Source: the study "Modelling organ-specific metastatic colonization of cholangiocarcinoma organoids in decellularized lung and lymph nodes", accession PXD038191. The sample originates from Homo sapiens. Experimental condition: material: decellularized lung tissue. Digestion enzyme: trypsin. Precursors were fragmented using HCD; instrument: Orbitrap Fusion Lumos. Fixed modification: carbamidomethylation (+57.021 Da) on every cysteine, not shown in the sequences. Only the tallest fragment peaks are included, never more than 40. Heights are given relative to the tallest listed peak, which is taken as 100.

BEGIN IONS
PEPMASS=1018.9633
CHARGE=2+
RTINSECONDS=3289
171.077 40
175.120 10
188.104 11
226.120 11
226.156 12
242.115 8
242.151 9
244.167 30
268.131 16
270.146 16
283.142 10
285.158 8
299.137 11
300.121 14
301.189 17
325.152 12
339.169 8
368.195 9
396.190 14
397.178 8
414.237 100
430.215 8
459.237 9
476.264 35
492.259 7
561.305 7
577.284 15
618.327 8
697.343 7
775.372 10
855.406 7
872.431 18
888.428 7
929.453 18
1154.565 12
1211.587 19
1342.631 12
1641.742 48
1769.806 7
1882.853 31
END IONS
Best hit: GPP[Oxidation]GAP[Oxidation]GEMGPQGPP[Oxidation]GEPGFR - 0.65 or GP[Oxidation]PGAP[Oxidation]GEMGPQGPP[Oxidation]GEPGFR - 0.10
The fragments leave the site open.
Measured neutral mass: 2035.912 Da
Fragment assignments, taking the likeliest candidate:
171.077 internal P[Oxidation]G
175.120 y1
226.120 internal PQ
242.115 internal P[Oxidation]GA
268.131 b3
283.142 internal GPQ
299.137 internal GAP[Oxidation]G
300.121 internal P[Oxidation]GE
325.152 b4
339.169 internal PP[Oxidation]GA
368.195 a5
396.190 b5
459.237 y4-17
476.264 y4
775.372 y7
855.406 y8-17
872.431 y8
929.453 y9
1154.565 y11
1211.587 y12
1342.631 y13
1641.742 y16
1769.806 y18
1882.853 y19